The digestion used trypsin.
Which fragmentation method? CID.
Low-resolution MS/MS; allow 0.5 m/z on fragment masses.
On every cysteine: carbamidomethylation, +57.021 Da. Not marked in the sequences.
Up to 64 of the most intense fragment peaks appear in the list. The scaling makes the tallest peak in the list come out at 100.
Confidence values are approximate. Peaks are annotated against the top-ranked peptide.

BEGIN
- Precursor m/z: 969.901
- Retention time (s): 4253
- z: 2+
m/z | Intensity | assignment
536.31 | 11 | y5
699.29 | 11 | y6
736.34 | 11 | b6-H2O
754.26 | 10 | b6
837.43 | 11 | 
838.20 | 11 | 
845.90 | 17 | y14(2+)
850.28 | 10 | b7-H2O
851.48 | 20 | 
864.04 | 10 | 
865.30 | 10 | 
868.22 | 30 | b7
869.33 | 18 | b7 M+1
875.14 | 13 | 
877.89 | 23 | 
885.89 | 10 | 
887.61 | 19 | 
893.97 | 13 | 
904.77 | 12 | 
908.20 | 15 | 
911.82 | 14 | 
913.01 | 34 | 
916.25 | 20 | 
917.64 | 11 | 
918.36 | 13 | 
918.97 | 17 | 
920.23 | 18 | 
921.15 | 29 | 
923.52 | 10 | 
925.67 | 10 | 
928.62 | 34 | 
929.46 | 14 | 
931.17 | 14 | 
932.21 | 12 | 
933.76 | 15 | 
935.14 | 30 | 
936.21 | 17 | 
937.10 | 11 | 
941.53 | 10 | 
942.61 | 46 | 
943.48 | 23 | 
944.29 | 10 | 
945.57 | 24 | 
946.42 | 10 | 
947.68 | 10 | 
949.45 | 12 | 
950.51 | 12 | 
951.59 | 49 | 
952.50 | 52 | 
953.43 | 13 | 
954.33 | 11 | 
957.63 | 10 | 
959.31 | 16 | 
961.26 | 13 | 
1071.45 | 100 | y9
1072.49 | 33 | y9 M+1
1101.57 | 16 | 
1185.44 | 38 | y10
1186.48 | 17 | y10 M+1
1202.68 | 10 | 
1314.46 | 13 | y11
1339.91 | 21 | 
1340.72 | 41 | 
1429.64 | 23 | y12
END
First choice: TFNFDENPCDYFQGGK
Probability correct: 0.99
Modifications: only the fixed ones
Backbone bonds with an ion: 7 of 15